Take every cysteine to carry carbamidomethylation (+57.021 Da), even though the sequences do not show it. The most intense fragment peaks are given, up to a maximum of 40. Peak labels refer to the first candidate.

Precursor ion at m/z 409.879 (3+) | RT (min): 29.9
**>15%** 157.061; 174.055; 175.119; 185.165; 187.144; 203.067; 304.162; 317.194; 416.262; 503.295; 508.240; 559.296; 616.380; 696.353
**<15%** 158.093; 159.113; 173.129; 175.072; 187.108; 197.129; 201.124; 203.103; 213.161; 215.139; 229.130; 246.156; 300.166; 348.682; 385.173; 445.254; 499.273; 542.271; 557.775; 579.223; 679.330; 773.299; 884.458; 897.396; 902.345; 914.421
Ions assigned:
158.09,y1-NH3
173.13,int VT-CO
175.12,y1
185.17,a2
201.12,int VT
213.16,b2
229.13,y2-NH3
246.16,y2
300.17,y3-NH3
317.19,y3
348.68,y6²⁺
445.25,y4
508.24,y8²⁺
542.27,y5-NH3
557.78,y9²⁺
559.30,y5
679.33,y6-NH3
696.35,y6
897.40,y7-NH3
914.42,y7
Top candidate: IVTW[Dioxidation]HNQAAR, 0.90
Mods: dioxidation on W4
Calculated mass: 1226.6156 Da
Explained intensity: 49%
Bond coverage: 9 of 9
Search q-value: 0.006
Neutral mass: 1226.615 Da

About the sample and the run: The proteins underwent trypsin digestion. Acquisition instrument: Q Exactive.